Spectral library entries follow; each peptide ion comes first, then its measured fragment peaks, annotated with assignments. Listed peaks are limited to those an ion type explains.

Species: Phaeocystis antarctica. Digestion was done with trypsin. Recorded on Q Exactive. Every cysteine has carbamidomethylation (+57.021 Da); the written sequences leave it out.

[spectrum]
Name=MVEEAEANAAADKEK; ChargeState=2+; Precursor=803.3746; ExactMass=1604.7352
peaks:
(129.102, 15) [y_1-H2O]
(147.113, 4) [y_1]
(201.087, 11) [EA internal]
(201.123, 4) [VE-CO internal]
(203.121, 100) [a_2]
(229.118, 11) [VE internal]
(231.096, 5) [EE-CO internal]
(231.116, 49) [b_2]
(258.145, 5) [y_2-H2O]
(259.092, 12) [EE internal]
(276.154, 8) [y_2]
(312.119, 10) [EEA-H2O internal]
(330.129, 13) [EEA internal]
(360.157, 23) [b_3]
(404.251, 18) [y_3]
(429.197, 3) [VEEA internal]
(489.200, 14) [b_4]
(519.279, 11) [y_4]
(560.237, 5) [b_5]
(590.315, 16) [y_5]
(623.801, 5) [y_12^2]
(661.350, 17) [y_6]
(679.314, 9) [y_13-H2O^2]
(688.320, 13) [y_13^2]
(732.386, 13) [y_7]
(829.406, 8) [y_8-NH3]
(846.428, 22) [y_8]
(917.472, 39) [y_9]
(1028.488, 5) [y_10-H2O]
(1046.508, 25) [y_10]
(1117.551, 37) [y_11]
(1229.567, 4) [y_12-NH3]
(1246.596, 22) [y_12]
(1357.639, 4) [y_13-H2O]
(1375.635, 28) [y_13]
Confidence: confident

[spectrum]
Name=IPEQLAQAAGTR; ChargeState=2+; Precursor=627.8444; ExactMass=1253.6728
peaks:
(101.071, 36) [Imm-Q]
(102.055, 26) [Imm-E]
(157.133, 18) [LA-CO internal]
(175.119, 36) [y_1]
(183.148, 24) [a_2]
(185.128, 18) [LA internal]
(199.108, 37) [PE-CO internal]
(211.143, 25) [b_2]
(227.102, 69) [PE internal]
(242.149, 26) [QL internal]
(333.187, 18) [y_3]
(355.161, 75) [PEQ internal]
(404.223, 19) [y_4]
(468.246, 28) [b_4]
(475.260, 36) [y_5]
(562.785, 22) [y_11-NH3^2]
(571.301, 49) [y_11^2]
(603.324, 47) [y_6]
(674.355, 100) [y_7]
(787.440, 60) [y_8]
(915.497, 67) [y_9]
(1044.545, 55) [y_10]
(1141.583, 23) [y_11]
Confidence: confident

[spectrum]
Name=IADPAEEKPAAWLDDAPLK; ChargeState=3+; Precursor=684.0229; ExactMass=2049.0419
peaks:
(147.112, 51) [y_1]
(157.133, 56) [a_2]
(159.091, 35) [Imm-W]
(185.128, 62) [b_2]
(240.134, 56) [PAA internal]
(284.124, 50) [ADP internal]
(298.139, 35) [PAE internal]
(300.155, 49) [b_3]
(357.249, 52) [y_3]
(427.182, 43) [PAEE internal]
(428.287, 36) [y_4]
(543.311, 16) [y_5]
(658.340, 32) [y_6]
(771.424, 18) [y_7]
(875.953, 60) [y_16^2]
(957.510, 18) [y_8]
(1196.632, 100) [y_11]
Confidence: confident